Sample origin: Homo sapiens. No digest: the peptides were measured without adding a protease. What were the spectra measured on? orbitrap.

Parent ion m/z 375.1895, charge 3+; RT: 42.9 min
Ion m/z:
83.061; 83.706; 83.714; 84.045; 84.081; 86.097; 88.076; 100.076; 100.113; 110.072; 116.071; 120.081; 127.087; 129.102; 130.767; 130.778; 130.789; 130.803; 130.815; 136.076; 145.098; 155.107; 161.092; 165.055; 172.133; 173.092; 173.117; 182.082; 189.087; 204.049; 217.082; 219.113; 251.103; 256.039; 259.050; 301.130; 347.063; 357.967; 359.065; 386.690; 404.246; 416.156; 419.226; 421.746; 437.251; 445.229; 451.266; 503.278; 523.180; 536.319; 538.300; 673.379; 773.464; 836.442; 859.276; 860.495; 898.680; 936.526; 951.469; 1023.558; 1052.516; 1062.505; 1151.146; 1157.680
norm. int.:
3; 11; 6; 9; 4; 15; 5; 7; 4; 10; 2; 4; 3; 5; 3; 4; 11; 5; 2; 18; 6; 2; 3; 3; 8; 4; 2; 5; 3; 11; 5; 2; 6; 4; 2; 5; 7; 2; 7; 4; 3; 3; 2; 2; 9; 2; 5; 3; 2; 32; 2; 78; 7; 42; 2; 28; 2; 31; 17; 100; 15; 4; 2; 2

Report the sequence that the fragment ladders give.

Precursor: m/z 375.1895; charge: 3+; neutral mass: 1122.547 Da.

y ions: C-terminus first, starting mass water plus a proton (19.018):
y1 182.082: +163.064 = Y
y3 437.251: +255.169 = a gap (could be R + V, in either order)
y4 536.319: +99.068 = V
y5 673.379: +137.060 = H
y6 836.442: +163.063 = Y
y7 951.469: +115.027 = D
y8 1052.516: +101.047 = T
From: last y ion; to: whole peptide (MH+); difference: 71.04 = A

From these steps alone: ATDYHV[255.169 Da]Y.

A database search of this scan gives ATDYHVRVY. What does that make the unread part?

- RV: calculated 255.170, observed 255.169
Calculated mass 1122.546 Da; observed 1122.547 Da.

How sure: confident, 99%
Ions assigned:
182.082 y1
437.251 y3
536.319 y4
673.379 y5
836.442 y6
951.469 y7
1052.516 y8
173.092 b2
145.098 a2
416.156 internal-DYH
110.072 imm H
136.076 imm Y